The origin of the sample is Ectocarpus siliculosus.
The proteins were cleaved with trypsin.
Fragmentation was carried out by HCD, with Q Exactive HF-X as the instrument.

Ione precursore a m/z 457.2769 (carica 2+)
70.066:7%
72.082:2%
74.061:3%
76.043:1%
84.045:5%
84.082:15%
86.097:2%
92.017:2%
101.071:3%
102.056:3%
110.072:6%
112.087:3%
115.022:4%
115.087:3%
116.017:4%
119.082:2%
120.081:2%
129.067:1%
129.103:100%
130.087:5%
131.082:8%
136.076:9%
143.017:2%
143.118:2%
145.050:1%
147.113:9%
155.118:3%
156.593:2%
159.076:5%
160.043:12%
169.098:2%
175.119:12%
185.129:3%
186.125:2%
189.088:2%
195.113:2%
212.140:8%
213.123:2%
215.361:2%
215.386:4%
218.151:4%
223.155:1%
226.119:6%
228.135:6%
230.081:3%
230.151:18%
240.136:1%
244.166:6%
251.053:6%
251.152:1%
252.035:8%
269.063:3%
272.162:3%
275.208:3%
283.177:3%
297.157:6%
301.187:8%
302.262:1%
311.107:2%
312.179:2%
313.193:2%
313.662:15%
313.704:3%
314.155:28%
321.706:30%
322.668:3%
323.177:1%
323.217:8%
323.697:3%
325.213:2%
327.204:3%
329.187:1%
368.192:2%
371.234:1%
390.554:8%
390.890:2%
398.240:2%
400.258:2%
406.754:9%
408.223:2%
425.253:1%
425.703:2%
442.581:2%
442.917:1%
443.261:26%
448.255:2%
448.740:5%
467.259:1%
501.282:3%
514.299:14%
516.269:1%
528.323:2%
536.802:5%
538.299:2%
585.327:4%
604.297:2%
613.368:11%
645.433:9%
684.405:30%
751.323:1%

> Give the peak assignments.
y1 147.113; y2 218.151; y4 443.261; y5 514.299; y6 613.368; y7 684.405; y8(2+) 406.754; b2 230.151; b3 301.187; b4 400.258; y1-18 129.103; y1-17 130.087; y4-18 425.253; y8-17(2+) 398.240; b2-18 212.140; b2-17 213.123; b3-18 283.177; a1 74.061; int(APQ) 297.157; int(APQA) 368.192; imm. P 70.066; imm. V 72.082; imm. Q-17 84.045; imm. K-17 84.082; imm. Q 101.071

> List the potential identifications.
TKAVAPQAK (very high, 99%)

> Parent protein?
60S ribosomal protein L6 (Esi_0055_0025, D7G468), residues 2 to 10.

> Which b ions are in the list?
b2, b3 and b4.

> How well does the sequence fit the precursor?
The calculated m/z is 457.2769, so the error is 0.0 ppm.

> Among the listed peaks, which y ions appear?
y1, y2, y4, y5, y6, y7 and y8.